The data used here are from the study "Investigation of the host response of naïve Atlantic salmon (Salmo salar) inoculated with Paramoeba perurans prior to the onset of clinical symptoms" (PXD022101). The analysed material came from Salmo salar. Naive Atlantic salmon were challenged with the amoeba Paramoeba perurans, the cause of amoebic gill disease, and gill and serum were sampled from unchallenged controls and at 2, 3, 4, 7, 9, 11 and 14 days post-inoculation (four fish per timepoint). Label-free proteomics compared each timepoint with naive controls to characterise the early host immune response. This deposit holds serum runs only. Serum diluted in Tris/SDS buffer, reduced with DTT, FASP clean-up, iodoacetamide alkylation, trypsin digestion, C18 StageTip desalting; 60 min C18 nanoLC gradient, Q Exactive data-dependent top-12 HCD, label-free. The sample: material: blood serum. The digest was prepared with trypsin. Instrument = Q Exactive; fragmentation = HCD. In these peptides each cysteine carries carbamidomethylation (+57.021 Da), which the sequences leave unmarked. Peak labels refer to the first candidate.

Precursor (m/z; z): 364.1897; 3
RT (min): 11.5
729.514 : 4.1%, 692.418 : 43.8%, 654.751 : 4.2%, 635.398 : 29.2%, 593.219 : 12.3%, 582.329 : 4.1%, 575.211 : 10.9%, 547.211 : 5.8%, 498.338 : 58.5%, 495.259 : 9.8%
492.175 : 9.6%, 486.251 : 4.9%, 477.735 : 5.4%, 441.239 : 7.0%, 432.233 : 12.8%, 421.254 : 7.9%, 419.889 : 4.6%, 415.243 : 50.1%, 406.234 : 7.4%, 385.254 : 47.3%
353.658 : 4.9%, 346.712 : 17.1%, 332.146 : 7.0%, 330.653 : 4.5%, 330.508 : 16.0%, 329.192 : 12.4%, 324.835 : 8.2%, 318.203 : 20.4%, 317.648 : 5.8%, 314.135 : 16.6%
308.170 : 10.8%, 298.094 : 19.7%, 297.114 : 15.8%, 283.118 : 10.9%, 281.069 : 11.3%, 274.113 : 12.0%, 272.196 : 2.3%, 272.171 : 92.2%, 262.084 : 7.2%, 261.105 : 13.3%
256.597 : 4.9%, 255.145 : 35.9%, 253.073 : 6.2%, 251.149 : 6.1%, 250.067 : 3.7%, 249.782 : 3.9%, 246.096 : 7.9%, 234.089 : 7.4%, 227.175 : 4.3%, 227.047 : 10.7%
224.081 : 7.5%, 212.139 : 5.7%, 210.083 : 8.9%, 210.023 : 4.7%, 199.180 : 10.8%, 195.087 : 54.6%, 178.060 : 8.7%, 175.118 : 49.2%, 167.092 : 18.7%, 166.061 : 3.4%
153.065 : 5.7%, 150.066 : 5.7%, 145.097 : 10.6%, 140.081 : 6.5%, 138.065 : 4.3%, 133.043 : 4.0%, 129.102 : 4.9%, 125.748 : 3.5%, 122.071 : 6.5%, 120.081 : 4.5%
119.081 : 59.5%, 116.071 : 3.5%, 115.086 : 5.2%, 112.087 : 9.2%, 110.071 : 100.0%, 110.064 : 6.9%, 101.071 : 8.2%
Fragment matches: 175.12 [y1 +R], 272.17 [y2 +P], 385.25 [y3 +L], 498.34 [y4 +L], 635.40 [y5 +H], 318.20 [y5++], 692.42 [y6 +G], 346.71 [y6++], 415.24 [y7++ +H], 495.26 [y8++ +C], 330.51 [y8+++], 262.08 [b2 +TC], 593.22 [b5 +HGH], 297.11 [b5++], 353.66 [b6++ +L], 255.15 [y2-NH3], 575.21 [b5-H2O], 234.09 [a2], 167.09 [HG-CO internal], 195.09 [HG internal], 199.18 [LL-CO internal], 227.18 [LL internal], 251.15 [HL internal], 298.09 [CH internal], 308.17 [GHL internal], 332.15 [HGH internal], 421.25 [GHLL internal], 492.18 [CHGH internal], 110.07 [imm. H], 112.09 [imm. R-NH3], 133.04 [imm. C(cam)]
Peptide call: TCHGHLLPR
Confidence: 99%
Modified residues: only the fixed ones; Precursor mass error: -2.7 ppm; Explained intensity: 68%; Backbone bonds with an ion: 8 of 8; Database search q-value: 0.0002; Taxon: Salmo salar; Precursor neutral mass: 1089.547 Da; Order not shown by the fragments: none